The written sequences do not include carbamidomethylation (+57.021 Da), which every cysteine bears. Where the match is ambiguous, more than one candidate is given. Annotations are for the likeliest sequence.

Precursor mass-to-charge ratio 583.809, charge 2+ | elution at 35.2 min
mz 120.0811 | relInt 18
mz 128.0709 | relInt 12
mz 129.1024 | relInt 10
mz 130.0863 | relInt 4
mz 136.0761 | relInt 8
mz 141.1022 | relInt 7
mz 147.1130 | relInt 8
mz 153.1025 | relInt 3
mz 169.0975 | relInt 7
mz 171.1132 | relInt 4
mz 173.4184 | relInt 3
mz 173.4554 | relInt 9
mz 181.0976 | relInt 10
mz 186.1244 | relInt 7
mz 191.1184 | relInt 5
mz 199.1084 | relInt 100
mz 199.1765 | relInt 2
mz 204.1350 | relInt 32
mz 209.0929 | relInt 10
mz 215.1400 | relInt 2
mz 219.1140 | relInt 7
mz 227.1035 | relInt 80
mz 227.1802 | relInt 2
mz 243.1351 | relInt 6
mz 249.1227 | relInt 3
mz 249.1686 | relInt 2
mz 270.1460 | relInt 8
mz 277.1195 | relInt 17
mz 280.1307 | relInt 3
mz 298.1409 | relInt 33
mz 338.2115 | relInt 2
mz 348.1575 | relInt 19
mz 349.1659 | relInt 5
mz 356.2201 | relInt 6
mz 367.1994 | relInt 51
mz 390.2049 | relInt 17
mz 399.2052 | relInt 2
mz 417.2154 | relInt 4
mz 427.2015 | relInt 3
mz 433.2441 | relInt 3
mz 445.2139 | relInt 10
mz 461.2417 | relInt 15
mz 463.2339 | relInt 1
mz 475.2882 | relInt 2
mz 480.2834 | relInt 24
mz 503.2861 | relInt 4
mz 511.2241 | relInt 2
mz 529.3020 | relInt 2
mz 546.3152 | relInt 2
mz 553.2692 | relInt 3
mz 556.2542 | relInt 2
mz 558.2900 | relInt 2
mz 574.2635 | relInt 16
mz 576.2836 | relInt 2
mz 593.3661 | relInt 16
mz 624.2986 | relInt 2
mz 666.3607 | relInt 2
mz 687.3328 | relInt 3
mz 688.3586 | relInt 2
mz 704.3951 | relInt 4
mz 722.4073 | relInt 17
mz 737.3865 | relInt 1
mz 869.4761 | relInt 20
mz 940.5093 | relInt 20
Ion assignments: Imm-F 120.08, a1 128.07, y1-H2O 129.10, y1-NH3 130.09, Imm-Y 136.08, y1 147.11, y2-H2O 186.12, AF-CO internal 191.12, a2 199.11, y2 204.14, b2-H2O 209.09, EI-CO internal 215.14, AF internal 219.11, b2 227.10, EI internal 243.14, FE-CO internal 249.12, a3 270.15, FE internal 277.12, b3-H2O 280.13, b3 298.14, AFE internal 348.16, EIL internal 356.22, y3 367.20, FEI internal 390.20, a4 417.22, b4-H2O 427.20, b4 445.21, AFEI internal 461.24, y4 480.28, FEIL internal 503.29, y5 593.37, b6 687.33, y6-H2O 704.40, y6 722.41, y7 869.48, y8 940.51
Best hit: (+26)-EAAFEILYGK
Posterior probability: 0.85
Other candidates: something else (confidence 0.15)
Bonds covered: 8 of 9; Protein: Protein RecA (recA, Q8RFY0); Residues: 271-280; Taxon: Fusobacterium nucleatum; Precursor neutral mass: 1165.603 Da

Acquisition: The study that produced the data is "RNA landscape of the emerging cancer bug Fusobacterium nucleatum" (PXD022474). Taxon: Fusobacterium nucleatum subsp. nucleatum ATCC 23726. The peptides come from proteins digested with trypsin. Fragment spectra were generated by HCD and measured on Orbitrap Fusion.